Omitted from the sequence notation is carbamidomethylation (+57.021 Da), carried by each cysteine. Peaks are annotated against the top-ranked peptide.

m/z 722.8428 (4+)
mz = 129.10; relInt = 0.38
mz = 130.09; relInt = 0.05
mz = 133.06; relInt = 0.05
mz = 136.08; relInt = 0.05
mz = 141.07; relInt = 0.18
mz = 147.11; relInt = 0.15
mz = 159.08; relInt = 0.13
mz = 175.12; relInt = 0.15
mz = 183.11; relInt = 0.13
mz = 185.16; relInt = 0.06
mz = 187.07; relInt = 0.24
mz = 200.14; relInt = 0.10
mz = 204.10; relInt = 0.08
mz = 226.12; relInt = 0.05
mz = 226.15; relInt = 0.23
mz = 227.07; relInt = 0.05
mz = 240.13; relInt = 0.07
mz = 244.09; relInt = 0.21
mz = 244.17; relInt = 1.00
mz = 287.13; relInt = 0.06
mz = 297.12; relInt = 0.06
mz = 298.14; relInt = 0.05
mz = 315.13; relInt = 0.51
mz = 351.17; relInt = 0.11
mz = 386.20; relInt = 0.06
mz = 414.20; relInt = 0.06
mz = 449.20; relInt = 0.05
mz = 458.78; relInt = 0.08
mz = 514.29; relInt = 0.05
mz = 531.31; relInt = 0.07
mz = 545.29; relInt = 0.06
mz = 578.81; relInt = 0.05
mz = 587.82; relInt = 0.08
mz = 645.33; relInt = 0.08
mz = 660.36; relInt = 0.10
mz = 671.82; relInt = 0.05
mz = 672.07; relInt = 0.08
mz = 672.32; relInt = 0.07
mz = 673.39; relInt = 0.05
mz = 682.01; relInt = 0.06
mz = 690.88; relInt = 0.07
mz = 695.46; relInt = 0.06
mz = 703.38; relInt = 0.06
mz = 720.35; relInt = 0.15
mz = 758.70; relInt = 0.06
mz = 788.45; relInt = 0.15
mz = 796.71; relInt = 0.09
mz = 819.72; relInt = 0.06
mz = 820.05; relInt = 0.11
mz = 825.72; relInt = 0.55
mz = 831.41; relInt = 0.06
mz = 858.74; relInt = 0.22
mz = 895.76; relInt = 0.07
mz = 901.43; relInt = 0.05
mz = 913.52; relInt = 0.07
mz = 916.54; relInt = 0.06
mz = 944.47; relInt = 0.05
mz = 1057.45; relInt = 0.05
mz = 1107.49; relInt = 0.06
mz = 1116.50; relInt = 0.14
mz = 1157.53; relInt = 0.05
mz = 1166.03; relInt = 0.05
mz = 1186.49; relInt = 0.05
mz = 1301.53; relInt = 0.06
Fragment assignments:
129.10: y1-H2O
130.09: y1-NH3
147.11: y1
159.08: a2
187.07: b2
226.15: y2-H2O
244.09: internal DQ
244.17: y2
287.13: a3
297.12: b3-H2O
315.13: b3
386.20: a4
414.20: b4
458.78: y8++
514.29: y5-NH3
531.31: y5
578.81: y10-H2O++
587.82: y10++
645.33: y11++
660.36: y6
682.01: y18+++
720.35: y19+++
758.70: y20+++
788.45: y7
796.71: y21+++
825.72: y22+++
831.41: y15++
858.74: y23+++
901.43: y24+++
916.54: y8
944.47: y17++
Call: ADQVSNDDRPEGSVEDEEKKESSLPK
Probability correct: 0.99
PTMs: none | Elemental formula: C117H190N34O51 | Protein: Apoptotic chromatin condensation inducer in the nucleus (ACIN1, Q9UKV3) | Species: Homo sapiens | Neutral mass: 2887.342 Da | Order taken from the database: A1-D2, P10-E11, G12-E15, S22-L24

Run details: The sample comes from Homo sapiens. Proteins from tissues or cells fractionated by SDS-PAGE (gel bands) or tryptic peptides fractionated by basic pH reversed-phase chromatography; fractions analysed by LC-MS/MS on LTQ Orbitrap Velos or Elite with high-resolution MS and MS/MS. Experimental condition: clinical group: histologically normal; time: fetal; material: liver; extract: basic reversed-phase peptide fractionation; method: basic reversed-phase fractionation, LTQ Orbitrap Elite; fraction: 21. Peptide fragmentation: HCD.